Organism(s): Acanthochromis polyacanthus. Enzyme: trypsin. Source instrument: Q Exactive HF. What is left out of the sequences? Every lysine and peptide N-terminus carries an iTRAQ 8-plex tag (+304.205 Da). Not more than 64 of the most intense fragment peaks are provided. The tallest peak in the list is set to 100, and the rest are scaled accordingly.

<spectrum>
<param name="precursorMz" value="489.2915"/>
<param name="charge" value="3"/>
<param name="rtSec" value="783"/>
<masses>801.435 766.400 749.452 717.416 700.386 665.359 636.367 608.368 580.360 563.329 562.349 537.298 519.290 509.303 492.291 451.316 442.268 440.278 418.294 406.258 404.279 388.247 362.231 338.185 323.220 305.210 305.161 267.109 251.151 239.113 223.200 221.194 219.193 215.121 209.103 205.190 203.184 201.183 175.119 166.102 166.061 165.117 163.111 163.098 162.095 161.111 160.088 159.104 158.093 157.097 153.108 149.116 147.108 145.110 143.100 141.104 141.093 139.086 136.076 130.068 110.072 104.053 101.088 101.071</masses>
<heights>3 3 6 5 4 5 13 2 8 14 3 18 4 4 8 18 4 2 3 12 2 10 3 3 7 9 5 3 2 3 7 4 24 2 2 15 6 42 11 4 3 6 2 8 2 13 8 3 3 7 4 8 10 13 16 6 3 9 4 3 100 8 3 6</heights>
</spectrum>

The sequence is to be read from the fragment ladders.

Precursor (3+) at m/z 489.2915: neutral mass 1464.853 Da.

The y-ion series, read from the C-terminus, with a start of 19.018 (water plus a proton):
y1 451.316: +432.298 = K(+304.21)
y2 580.360: +129.044 = E
y3 717.416: +137.056 = H
Remainder from the last y ion to MH+: 748.44 = an open gap

Reading from the N-terminal end, the b series starts at a proton (1.007):
b1 406.258: +405.251 = T with the terminal +304.21
b2 537.298: +131.040 = M
b3 636.367: +99.069 = V
b4 749.452: +113.085 = L/I
Gap from the last b ion to MH+ - H2O: 698.40 = an open gap

The matched peptide is TMVIHEK, calculated mass 1464.858 Da. The mass differences alone cannot distinguish L from I.

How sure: very strong
Peak identities:
| m/z | ion |
|---|---|
| 104.053 | imm. M |
| 110.072 | imm. H |
| 305.210 | whole tag |
| 406.258 | b1 |
| 451.316 | y1 |
| 509.303 | a2 |
| 519.290 | b2-H2O |
| 537.298 | b2 |
| 562.349 | y2-H2O |
| 563.329 | y2-NH3 |
| 580.360 | y2 |
| 608.368 | a3 |
| 636.367 | b3 |
| 700.386 | y3-NH3 |
| 717.416 | y3 |
| 749.452 | b4 |